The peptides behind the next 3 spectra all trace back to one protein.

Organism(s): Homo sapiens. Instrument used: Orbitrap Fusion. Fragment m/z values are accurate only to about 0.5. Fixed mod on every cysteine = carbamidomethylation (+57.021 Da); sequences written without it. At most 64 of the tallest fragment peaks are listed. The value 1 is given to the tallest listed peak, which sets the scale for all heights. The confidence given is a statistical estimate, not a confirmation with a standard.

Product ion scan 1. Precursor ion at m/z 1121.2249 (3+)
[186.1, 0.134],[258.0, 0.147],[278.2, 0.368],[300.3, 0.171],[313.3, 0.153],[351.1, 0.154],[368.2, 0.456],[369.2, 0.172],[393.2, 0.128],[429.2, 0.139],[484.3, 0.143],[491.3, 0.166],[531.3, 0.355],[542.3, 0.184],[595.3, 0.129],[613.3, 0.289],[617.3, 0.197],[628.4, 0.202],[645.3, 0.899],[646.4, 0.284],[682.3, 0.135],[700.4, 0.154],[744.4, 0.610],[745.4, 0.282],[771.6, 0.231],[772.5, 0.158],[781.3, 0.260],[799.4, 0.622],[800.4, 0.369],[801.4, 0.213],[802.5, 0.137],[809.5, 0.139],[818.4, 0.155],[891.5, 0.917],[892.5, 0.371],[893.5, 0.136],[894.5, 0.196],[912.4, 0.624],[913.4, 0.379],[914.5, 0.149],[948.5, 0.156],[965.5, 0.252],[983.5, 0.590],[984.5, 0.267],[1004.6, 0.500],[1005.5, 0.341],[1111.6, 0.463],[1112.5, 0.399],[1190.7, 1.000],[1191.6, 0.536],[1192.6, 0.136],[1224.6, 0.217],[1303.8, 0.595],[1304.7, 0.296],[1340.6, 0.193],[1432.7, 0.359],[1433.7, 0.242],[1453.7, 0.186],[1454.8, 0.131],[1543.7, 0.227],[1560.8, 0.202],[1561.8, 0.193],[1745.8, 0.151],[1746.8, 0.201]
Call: K[Label:13C(6)15N(2)]SEMESVLAQLDNYGQQELADLFVNYNVK[Label:13C(6)15N(2)] [99%]
What each peak is: 351.1 [b6²⁺ or y3-NH3], 368.2 [y3], 484.3 [b4], 531.3 [y4], 595.3 [b5-H2O], 613.3 [b5], 628.4 [y5-NH3], 645.3 [y5], 646.4 [y5 M+1], 682.3 [b6-H2O], 700.4 [b6], 744.4 [y6], 745.4 [y6 M+1], 781.3 [b7-H2O], 799.4 [b7], 800.4 [b7 M+1], 891.5 [y7], 892.5 [y7 M+1], 894.5 [b8-H2O], 912.4 [b8], 913.4 [b8 M+1], 965.5 [b9-H2O or b17²⁺], 983.5 [b9], 984.5 [b9 M+1], 1004.6 [y8], 1005.5 [y8 M+1], 1111.6 [b10], 1112.5 [b10 M+1], 1190.7 [y10], 1191.6 [y10 M+1], 1224.6 [b11], 1303.8 [y11], 1304.7 [y11 M+1], 1432.7 [y12], 1433.7 [y12 M+1], 1453.7 [b13], 1454.8 [b13 M+1], 1543.7 [y13-NH3], 1560.8 [y13], 1561.8 [y13 M+1], 1745.8 [y15], 1746.8 [y15 M+1]

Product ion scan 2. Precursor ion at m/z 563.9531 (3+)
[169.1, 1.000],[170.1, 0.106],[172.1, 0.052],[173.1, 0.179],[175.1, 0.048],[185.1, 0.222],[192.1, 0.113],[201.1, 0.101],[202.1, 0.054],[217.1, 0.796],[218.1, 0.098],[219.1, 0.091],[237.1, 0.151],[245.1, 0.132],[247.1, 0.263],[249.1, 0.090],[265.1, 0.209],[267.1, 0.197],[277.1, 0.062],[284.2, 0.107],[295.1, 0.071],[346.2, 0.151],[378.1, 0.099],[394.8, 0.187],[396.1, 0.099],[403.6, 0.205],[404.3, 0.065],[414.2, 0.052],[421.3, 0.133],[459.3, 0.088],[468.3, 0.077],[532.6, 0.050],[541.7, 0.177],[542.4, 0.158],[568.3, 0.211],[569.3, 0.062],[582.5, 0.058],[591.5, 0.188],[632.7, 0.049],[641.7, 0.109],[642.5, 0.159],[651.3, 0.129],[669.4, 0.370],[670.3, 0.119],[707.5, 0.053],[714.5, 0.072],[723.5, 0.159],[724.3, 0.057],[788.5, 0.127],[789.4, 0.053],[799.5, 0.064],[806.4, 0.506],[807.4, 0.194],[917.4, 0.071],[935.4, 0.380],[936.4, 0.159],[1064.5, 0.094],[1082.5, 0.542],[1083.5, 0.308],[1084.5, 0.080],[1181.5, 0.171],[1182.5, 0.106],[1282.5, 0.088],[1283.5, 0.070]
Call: IMYTVFEHTFHVR[Label:13C(6)15N(4)] [99%]
What each peak is: 185.1 [y1], 217.1 [a2], 245.1 [b2], 267.1 [y2-NH3], 284.2 [y2], 378.1 [b6²⁺], 394.8 [y9³⁺ or y6-H2O²⁺], 403.6 [y6²⁺], 421.3 [y3], 459.3 [y7-H2O²⁺], 468.3 [y7²⁺], 541.7 [y8²⁺], 568.3 [y4], 569.3 [y4 M+1], 582.5 [y9-H2O²⁺], 591.5 [y9²⁺], 632.7 [y10-H2O²⁺], 641.7 [y10²⁺], 651.3 [y5-H2O], 669.4 [y5], 670.3 [y5 M+1], 714.5 [y11-H2O²⁺], 723.5 [y11²⁺], 806.4 [y6], 807.4 [y6 M+1], 917.4 [y7-H2O], 935.4 [y7], 936.4 [y7 M+1], 1064.5 [y8-H2O], 1082.5 [y8], 1083.5 [y8 M+1], 1181.5 [y9], 1182.5 [y9 M+1], 1282.5 [y10], 1283.5 [y10 M+1]

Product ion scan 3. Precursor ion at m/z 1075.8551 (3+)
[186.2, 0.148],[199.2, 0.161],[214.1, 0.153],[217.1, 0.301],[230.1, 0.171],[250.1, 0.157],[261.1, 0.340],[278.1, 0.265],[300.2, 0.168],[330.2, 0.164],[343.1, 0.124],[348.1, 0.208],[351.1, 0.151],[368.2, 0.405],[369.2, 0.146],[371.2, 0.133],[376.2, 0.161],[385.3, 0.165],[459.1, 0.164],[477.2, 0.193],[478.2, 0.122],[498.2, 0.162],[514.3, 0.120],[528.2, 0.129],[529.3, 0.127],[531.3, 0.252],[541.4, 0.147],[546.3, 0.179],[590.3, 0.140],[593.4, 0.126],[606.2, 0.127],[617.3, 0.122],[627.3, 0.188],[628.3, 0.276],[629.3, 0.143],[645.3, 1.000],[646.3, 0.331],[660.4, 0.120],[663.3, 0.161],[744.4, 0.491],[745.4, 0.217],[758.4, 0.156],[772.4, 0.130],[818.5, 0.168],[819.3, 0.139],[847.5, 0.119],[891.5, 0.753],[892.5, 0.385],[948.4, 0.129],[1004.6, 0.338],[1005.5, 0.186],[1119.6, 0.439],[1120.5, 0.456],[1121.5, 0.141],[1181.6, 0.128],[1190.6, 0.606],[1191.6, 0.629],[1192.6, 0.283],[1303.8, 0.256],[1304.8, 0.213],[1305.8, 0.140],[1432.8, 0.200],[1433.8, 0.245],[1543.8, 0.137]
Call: SEMESVLAQLDNYGQQELADLFVNYNVK[Label:13C(6)15N(2)] [99%]
What each peak is: 199.2 [b2-H2O], 217.1 [b2], 348.1 [b3], 368.2 [y3], 369.2 [y3 M+1], 459.1 [b4-H2O], 477.2 [b4], 514.3 [y4-NH3], 531.3 [y4], 546.3 [b5-H2O], 627.3 [y5-H2O], 628.3 [y5-NH3], 629.3 [y5-NH3 M+1], 645.3 [y5], 646.3 [y5 M+1], 663.3 [b6], 744.4 [y6], 745.4 [y6 M+1], 758.4 [b7-H2O], 847.5 [b8], 891.5 [y7], 892.5 [y7 M+1], 1004.6 [y8], 1005.5 [y8 M+1], 1119.6 [y9], 1190.6 [y10], 1303.8 [y11], 1304.8 [y11 M+1], 1432.8 [y12], 1543.8 [y13-NH3]

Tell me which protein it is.
Glycine--tRNA ligase (GARS1, P41250).

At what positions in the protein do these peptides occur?
KSEMESVLAQLDNYGQQELADLFVNYNVK (236-264), SEMESVLAQLDNYGQQELADLFVNYNVK (237-264), IMYTVFEHTFHVR (584-596).

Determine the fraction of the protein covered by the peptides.
Of the 739 residues in the protein, the peptides cover 42, or 6%.